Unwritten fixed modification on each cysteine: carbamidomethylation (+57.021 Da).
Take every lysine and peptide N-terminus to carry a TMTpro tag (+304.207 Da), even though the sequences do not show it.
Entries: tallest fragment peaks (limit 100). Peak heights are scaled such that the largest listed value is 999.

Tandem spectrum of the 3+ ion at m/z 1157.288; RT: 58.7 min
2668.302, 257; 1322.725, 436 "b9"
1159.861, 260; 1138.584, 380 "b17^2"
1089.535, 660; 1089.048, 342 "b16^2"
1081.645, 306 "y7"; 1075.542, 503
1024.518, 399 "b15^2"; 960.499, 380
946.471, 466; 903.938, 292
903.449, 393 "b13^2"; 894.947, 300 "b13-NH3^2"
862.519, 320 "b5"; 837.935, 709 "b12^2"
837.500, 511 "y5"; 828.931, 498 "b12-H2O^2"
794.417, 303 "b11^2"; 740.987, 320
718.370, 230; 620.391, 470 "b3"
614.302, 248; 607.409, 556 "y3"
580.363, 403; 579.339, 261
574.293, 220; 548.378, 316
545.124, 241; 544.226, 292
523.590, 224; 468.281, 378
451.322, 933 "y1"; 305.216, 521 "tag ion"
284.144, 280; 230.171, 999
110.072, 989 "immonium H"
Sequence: TLTLEETTEQHSMLEEVILMTEGVK [confident, 99%]
Chemical formula: C138[13C]14H255N31[15N]4O51S2
Calculated monoisotopic mass: 3468.8229 Da
Share of listed intensity explained: 54%
Backbone bonds with an ion: 13 of 24
From protein: Ras-specific guanine nucleotide-releasing factor 1 (Rasgrf1, P27671)
Organism: Mus musculus
Observed mass: 3468.842 Da
Order not shown by the fragments: T1-T3, L4-E5, E6-E9, Q10-H11, L14-E15, L19-M20, T21-E22, G23-V24

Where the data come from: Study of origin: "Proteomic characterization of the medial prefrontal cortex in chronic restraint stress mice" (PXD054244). The sample comes from Mus musculus. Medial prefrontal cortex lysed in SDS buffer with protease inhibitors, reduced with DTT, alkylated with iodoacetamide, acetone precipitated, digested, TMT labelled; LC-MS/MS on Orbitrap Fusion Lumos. Sample details: material: medial prefrontal cortex. Protein digestion was performed with trypsin. Acquisition was done on Orbitrap Fusion Lumos.